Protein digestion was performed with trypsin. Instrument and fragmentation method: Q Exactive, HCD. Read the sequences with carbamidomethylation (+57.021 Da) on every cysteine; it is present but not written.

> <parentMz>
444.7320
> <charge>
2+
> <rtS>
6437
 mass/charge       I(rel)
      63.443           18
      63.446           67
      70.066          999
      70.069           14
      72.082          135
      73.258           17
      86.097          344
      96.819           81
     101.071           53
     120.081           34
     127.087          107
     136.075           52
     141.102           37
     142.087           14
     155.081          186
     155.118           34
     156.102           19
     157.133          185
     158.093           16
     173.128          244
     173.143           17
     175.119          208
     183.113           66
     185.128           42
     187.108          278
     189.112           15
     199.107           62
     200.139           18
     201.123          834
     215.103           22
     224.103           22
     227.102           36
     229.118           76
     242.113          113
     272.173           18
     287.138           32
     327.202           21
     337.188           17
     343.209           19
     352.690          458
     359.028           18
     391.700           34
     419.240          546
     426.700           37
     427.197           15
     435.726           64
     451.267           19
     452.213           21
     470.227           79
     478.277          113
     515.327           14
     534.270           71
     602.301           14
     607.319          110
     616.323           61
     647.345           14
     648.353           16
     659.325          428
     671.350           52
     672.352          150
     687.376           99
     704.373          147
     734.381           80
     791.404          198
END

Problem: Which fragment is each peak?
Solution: 70.066 = imm P; 86.097 = imm L/I; 120.081 = imm F; 127.087 = a2; 155.081 = b2; 158.093 = y1-NH3; 173.128 = int SI-CO; 175.119 = y1; 183.113 = int SI-H2O; 201.123 = int SI; 224.103 = b3-H2O; 229.118 = int ID; 242.113 = b3; 337.188 = b4-H2O; 419.240 = y3; 435.726 = prec-H2O++; 452.213 = b5-H2O; 470.227 = b5; 534.270 = y4; 647.345 = y5; 734.381 = y6; 791.404 = y7

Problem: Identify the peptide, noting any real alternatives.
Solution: PGSIDPFR
Conf.: 99%

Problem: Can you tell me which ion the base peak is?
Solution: m/z 70.066 is imm P: the immonium ion of proline.

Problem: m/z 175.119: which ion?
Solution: Peak at m/z 175.119, assigned y1: the last residue (R), charge 1+.

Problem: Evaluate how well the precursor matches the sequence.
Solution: With a calculated m/z of 444.7323, the error comes to -0.8 ppm.